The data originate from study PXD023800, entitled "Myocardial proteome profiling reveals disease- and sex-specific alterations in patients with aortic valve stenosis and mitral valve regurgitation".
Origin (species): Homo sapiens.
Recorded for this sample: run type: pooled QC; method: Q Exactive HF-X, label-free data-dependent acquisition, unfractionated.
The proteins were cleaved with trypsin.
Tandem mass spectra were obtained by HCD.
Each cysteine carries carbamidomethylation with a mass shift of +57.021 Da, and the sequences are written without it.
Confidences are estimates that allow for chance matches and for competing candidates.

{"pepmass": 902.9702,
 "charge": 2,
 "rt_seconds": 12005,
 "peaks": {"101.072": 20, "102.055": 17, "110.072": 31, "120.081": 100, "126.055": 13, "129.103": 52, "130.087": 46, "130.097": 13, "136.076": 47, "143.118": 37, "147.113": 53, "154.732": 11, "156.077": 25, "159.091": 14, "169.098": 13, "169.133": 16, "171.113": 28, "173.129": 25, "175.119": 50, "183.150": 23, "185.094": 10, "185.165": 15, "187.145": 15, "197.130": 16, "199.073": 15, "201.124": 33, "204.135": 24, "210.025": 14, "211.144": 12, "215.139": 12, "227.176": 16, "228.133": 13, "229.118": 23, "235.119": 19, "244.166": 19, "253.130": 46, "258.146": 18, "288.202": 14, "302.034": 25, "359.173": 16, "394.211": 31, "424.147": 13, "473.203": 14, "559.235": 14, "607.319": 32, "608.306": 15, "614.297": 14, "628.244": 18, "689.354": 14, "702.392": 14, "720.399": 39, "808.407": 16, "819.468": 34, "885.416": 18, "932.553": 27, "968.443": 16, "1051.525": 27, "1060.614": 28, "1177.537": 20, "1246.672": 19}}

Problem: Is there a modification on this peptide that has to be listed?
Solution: Yes, specifically oxidation to kynurenine on W14.

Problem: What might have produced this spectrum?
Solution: GLSDGEWQLVLNVW[Trp->Kynurenin]GK
Certainty: very likely
Other contenders: none in contention

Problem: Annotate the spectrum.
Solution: {"imm Q": 101.072, "imm E": 102.055, "y1-18": 129.103, "y1-17": 130.087, "a2": 143.118, "y1": 147.113, "imm W": 159.091, "b2": 171.113, "y2": 204.135, "b3": 258.146, "y3": 394.211, "b6": 559.235, "y5": 607.319, "y6": 720.399, "y7": 819.468, "y8": 932.553, "b9-18": 968.443, "y9": 1060.614, "y10": 1246.672}